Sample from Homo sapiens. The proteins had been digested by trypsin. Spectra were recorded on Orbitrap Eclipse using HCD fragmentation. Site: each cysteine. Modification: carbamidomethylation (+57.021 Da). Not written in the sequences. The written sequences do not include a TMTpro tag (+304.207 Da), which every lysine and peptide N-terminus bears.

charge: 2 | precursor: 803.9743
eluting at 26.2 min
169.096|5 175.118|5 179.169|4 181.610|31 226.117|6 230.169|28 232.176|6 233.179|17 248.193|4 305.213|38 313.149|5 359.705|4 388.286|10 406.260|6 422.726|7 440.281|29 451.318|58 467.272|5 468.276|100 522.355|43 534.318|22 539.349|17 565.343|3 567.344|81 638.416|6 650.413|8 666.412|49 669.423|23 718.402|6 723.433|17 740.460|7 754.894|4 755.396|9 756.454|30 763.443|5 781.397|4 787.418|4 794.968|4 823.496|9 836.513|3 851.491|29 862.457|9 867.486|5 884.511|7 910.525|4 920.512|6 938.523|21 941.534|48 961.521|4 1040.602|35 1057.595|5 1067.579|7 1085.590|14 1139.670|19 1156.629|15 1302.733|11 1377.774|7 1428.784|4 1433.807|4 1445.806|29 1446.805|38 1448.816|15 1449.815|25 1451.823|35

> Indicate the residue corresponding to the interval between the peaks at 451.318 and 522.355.
A residue mass of 71.037, that of alanine (A), matches the observed gap of 71.037.

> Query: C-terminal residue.
Lysine, K.

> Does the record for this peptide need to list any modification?
No.

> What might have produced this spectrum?
YVVGQSFAK (0.99)

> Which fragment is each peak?
305.213 (whole tag) | 440.281 (a(1)) | 451.318 (y(1)) | 468.276 (b(1)) | 522.355 (y(2)) | 539.349 (a(2)) | 567.344 (b(2)) | 638.416 (a(3)) | 666.412 (b(3)) | 669.423 (y(3)) | 723.433 (b(4)) | 756.454 (y(4)) | 794.968 (precursor-H2O^2+) | 823.496 (a(5)) | 851.491 (b(5)) | 867.486 (y(5)-NH3) | 884.511 (y(5)) | 910.525 (a(6)) | 920.512 (b(6)-H2O) | 938.523 (b(6)) | 941.534 (y(6)) | 1040.602 (y(7)) | 1057.595 (a(7)) | 1067.579 (b(7)-H2O) | 1085.590 (b(7)) | 1139.670 (y(8)) | 1156.629 (b(8))
Apparently also in the isolation window: TQPSSGVDSAVGTLPATSPQSTSVQAK (4+, m/z 803.18): 534.318 (b(2)) | 650.413 (y(3)) | 718.402 (b(4)) | 836.513 (y(5)) | 862.457 (b(6)) | 961.521 (b(7))